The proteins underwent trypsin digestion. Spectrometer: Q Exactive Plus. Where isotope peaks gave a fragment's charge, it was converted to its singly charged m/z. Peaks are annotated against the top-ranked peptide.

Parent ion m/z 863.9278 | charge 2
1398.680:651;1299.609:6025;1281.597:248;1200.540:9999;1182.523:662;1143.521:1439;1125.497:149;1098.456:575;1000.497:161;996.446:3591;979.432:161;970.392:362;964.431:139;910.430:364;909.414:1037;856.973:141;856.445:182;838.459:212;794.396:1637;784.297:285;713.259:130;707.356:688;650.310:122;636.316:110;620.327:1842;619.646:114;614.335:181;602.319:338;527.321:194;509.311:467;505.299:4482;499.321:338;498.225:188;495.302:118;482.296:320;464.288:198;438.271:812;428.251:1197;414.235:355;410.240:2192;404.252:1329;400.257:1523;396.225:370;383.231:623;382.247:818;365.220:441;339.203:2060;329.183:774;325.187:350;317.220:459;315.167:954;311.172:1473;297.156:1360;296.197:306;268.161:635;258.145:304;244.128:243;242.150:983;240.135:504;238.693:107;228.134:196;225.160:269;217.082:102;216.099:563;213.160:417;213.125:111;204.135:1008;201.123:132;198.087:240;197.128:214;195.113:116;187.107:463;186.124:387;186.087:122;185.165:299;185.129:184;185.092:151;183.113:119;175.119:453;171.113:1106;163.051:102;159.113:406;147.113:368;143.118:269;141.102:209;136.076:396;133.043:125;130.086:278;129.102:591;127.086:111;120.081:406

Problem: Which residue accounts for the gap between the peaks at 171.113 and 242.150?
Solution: A difference of 71.037 is observed; it matches alanine (A), residue mass 71.037.

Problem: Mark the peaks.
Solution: 147.113 (y1 +K); 204.135 (y2 +G); 317.220 (y3 +L); 404.252 (y4 +S); 505.299 (y5 +T); 620.327 (y6 +N[Deamidated]); 707.356 (y7 +S); 794.396 (y8 +S); 909.414 (y9 +D); 996.446 (y10 +S); 1143.521 (y11 +F); 1200.540 (y12 +G); 1299.609 (y13 +V); 650.310 (y13 2+); 1398.680 (y14 +V); 171.113 (b2 +LG); 242.150 (b3 +A); 329.183 (b4 +S); 428.251 (b5 +V); 527.321 (b6 +V); 129.102 (y1-H2O); 130.086 (y1-NH3); 186.124 (y2-H2O); 187.107 (y2-NH3); 602.319 (y6-H2O); 979.432 (y10-NH3); 1125.497 (y11-H2O); 1182.523 (y12-H2O); 1281.597 (y13-H2O); 311.172 (b4-H2O); 410.240 (b5-H2O); 509.311 (b6-H2O); 143.118 (a2); 400.257 (a5); 499.321 (a6); 183.113 (int(SL-H2O)); 198.087 (int(GAS-H2O)); 201.123 (int(SL)); 216.099 (int(GAS)); 217.082 (int(N[Deamidated]T)); 240.135 (int(ASV-H2O)); 258.145 (int(ASV)); 315.167 (int(GASV)); 120.081 (imm(F))

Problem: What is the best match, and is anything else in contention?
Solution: {"LGASVVGFSDSSN[Deamidated]TSLGK": "99%"}

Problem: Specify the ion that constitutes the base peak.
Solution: Ion y12 is the peak at m/z 1200.540: the last 12 residues (GFSDSSNTSLGK), charge 1+.